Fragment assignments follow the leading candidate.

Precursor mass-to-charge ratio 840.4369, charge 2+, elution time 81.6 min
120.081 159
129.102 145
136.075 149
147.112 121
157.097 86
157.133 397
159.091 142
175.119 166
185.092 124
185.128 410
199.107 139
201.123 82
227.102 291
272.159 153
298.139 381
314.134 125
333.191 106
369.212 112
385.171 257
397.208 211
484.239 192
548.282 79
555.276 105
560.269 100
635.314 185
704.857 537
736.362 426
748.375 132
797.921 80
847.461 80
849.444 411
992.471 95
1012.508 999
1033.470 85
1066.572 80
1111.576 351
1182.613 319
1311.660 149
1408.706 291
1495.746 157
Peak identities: 147.112 y1, 333.191 y2, 548.282 y5, 635.314 y6, 736.362 y7, 849.444 y8, 1012.508 y9, 1111.576 y10, 1182.613 y11, 1311.660 y12, 1408.706 y13, 704.857 y13 2+, 1495.746 y14, 748.375 y14 2+, 185.128 b2, 272.159 b3, 369.212 b4, 129.102 y1-H2O, 157.133 a2, 157.097 SP-CO internal, 185.092 SP internal, 199.107 PE-CO internal, 201.123 IS internal, 227.102 PE internal, 298.139 PEA internal, 314.134 SPE internal, 385.171 SPEA internal, 397.208 PEAV internal, 560.269 PEAVY internal, 136.075 immonium Y, 159.091 immonium W
ID: AISPEAVYITSSGAWK (secure, 99%)
PTMs: none
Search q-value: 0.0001
Residues whose order the peaks leave open: A1-I2, S12-A14

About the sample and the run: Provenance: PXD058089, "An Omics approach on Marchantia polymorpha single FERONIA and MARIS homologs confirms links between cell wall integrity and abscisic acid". Organism of origin: Marchantia polymorpha. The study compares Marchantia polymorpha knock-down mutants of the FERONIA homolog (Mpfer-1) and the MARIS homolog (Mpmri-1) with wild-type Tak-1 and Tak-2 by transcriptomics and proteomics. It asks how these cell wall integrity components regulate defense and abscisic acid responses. Sample details: run type: fraction series; material: thallus with rhizoids; pooled conditions: Tak-1, Tak-2, Mpfer-1, Mpmri-1; extract: strong cation exchange fractionation; fraction: SCX fraction 7. Peptides were produced with trypsin as the protease. Tandem mass spectra were obtained on Q Exactive Plus by means of HCD fragmentation.